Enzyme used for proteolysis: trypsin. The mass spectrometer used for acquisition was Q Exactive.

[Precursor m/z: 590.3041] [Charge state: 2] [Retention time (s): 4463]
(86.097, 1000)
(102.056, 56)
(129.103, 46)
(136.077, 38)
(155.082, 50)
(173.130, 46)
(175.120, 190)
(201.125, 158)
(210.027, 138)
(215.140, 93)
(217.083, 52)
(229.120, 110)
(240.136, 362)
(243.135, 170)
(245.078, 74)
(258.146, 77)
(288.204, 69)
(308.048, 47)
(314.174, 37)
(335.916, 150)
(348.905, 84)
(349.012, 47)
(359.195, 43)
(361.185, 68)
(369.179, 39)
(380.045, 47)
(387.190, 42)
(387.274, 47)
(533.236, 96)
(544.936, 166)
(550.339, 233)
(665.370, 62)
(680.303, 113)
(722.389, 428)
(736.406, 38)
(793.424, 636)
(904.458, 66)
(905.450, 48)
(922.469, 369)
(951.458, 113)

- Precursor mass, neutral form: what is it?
  The m/z less the proton mass (1.00728), all multiplied by 2, is 1178.594 Da.

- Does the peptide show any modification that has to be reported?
  No, there is none to report.

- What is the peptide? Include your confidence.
  GSLEAGDYVIR (confidence 99%)

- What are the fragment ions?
  86.097 [immonium L/I] | 102.056 [immonium E] | 136.077 [immonium Y] | 173.130 [int SL-28] | 175.120 [y1] | 201.125 [int SL] | 215.140 [int LE-28] | 240.136 [b3-18] | 243.135 [int LE] | 258.146 [b3] | 288.204 [y2] | 314.174 [int LEA] | 359.195 [a4] | 369.179 [b4-18] | 387.190 [b4] | 387.274 [y3] | 550.339 [y4] | 665.370 [y5] | 722.389 [y6] | 793.424 [y7] | 904.458 [y8-18] | 905.450 [y8-17] | 922.469 [y8]

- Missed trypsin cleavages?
  None present.

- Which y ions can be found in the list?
  y1, y2, y3, y4, y5, y6, y7 and y8.

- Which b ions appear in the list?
  b3 and b4.

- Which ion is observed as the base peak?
  The ion observed at m/z 86.097 is immonium L/I. It represents the immonium ion of leucine or isoleucine.